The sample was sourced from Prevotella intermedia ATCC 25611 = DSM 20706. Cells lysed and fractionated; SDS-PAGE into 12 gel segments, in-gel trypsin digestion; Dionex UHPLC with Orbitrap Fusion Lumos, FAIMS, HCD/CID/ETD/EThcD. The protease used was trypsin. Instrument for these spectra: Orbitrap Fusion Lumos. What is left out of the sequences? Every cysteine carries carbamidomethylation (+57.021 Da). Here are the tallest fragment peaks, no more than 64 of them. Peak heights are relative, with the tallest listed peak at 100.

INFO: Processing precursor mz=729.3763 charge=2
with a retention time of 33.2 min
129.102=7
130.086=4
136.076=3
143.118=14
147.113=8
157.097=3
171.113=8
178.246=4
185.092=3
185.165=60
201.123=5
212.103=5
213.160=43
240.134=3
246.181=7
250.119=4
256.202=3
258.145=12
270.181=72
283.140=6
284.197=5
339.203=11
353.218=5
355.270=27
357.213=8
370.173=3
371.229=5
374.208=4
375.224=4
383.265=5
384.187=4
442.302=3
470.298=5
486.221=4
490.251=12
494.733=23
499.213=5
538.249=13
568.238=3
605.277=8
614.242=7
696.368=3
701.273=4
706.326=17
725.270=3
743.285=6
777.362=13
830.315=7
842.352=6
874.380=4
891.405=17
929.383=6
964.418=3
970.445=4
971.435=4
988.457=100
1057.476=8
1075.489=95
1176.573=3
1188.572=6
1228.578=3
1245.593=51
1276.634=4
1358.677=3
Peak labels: 147.11 (y1+ +K); 246.18 (y2+ +V); 375.22 (y3+ +E); 490.25 (y4+ +D); 605.28 (y5+ +D); 706.33 (y6+ +T); 777.36 (y7+ +A); 891.41 (y8+ +N); 988.46 (y9+ +P); 494.73 (y9++); 1075.49 (y10+ +S); 538.25 (y10++); 1188.57 (y11+ +I); 1245.59 (y12+ +G); 1358.68 (y13+ +L); 213.16 (b2+ +VL); 270.18 (b3+ +G); 383.27 (b4+ +I); 470.30 (b5+ +S); 129.10 (y1-H2O+); 130.09 (y1-NH3+); 357.21 (y3-H2O+); 874.38 (y8-NH3+); 970.45 (y9-H2O+); 971.44 (y9-NH3+); 486.22 (y9-NH3++); 1057.48 (y10-H2O+); 1228.58 (y12-NH3+); 185.17 (a2+); 355.27 (a4+); 442.30 (a5+); 143.12 (internal LG-CO); 157.10 (internal SP-CO); 171.11 (internal LG); 185.09 (internal SP); 201.12 (internal IS); 212.10 (internal PN); 240.13 (internal GIS-H2O); 258.15 (internal GIS); 283.14 (internal PNA); 284.20 (internal LGI); 370.17 (internal SPNA); 371.23 (internal LGIS); 384.19 (internal PNAT); 499.21 (internal PNATD); 614.24 (internal PNATDD)
Leading candidate: VLGISPNATDDEVK
Estimated probability: 99%
Could also be: none in contention
Calculated monoisotopic mass: 1456.7409 Da
Mass error: -2.0 ppm
Intensity explained: 90%
Bonds covered: 13 of 13
Measured neutral mass: 1456.738 Da